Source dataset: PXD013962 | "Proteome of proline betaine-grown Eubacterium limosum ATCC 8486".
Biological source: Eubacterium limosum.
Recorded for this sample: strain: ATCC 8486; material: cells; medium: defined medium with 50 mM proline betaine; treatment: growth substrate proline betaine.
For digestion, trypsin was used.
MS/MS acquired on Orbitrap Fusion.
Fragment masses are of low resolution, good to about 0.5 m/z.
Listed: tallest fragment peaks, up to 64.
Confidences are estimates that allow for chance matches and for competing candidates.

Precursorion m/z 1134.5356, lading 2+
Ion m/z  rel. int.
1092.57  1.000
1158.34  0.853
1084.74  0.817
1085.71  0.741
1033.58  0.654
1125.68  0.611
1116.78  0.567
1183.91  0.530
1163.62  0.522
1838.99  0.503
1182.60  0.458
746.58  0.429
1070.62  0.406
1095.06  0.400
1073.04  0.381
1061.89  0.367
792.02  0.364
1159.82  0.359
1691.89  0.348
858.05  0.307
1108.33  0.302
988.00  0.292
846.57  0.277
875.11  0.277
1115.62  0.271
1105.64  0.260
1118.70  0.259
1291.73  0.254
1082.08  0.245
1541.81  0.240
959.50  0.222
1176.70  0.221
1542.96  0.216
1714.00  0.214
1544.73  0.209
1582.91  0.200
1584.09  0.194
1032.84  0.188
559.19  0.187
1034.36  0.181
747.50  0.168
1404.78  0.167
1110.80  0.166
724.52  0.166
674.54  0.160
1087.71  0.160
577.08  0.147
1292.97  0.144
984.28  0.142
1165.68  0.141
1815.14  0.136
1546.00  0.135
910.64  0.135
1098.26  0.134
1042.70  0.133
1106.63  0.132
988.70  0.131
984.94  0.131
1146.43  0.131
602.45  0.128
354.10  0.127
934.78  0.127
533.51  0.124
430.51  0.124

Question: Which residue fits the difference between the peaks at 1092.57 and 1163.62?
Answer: gap=71.05; residue=alanine (A); residue mass=71.04

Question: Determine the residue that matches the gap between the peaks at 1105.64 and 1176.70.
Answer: The gap equals 71.06 and corresponds to alanine (A), which has a residue mass of 71.04.

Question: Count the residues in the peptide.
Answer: It contains 20 residues.

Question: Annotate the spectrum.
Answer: 1092.57 (b10); 1125.68 (parent-18(2+)); 1163.62 (b11); 1838.99 (b16); 1061.89 (b19(2+)); 1691.89 (b15); 846.57 (b8-18 or b15(2+)); 1105.64 (y9); 1291.73 (y11); 1541.81 (y13); 959.50 (b9-18); 1176.70 (y10); 1542.96 (y13 13C); 1714.00 (y15); 1544.73 (b14); 1404.78 (y12); 724.52 (y6); 1087.71 (y9-18); 1815.14 (y16); 1106.63 (y9 13C); 430.51 (y4)

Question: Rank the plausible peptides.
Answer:
  MNAHTATHLDAPFHFFPEGK | confident, 99%

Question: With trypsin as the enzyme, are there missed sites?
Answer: Missed sites: 0.